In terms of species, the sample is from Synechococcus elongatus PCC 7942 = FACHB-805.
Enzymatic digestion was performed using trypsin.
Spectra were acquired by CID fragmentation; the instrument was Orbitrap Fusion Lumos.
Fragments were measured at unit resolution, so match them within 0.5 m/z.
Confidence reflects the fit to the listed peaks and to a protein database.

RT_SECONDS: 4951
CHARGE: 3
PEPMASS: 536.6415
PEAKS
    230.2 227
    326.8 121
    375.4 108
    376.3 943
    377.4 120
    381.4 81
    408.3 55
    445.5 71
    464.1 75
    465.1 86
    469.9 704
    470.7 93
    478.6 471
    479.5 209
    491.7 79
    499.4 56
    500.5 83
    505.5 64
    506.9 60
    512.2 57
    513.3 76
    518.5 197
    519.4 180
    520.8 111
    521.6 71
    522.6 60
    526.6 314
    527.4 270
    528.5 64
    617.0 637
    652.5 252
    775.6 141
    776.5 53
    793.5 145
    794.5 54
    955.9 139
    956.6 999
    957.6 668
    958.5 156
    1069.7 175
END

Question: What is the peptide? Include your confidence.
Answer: [TMT6plex]-LTFDSYLYK[TMT6plex]
Posterior probability: 99%

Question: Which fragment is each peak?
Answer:
326.8	y3 2+
376.3	y1
377.4	y1 iso1
408.3	y4 2+
469.9	b6-H2O 2+
478.6	b6 2+
500.5	y6-H2O 2+
526.6	b7-H2O 2+
617.0	b8 2+
652.5	y3
793.5	b5
794.5	b5 iso1
956.6	b6
957.6	b6 iso1
1069.7	b7

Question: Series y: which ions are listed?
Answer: y1, y3 and y4.

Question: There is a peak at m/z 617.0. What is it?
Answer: m/z 617.0 is due to b8 2+, that is, the first 8 residues (LTFDSYLY), charge 2+.

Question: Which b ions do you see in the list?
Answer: b5, b6, b7 and b8.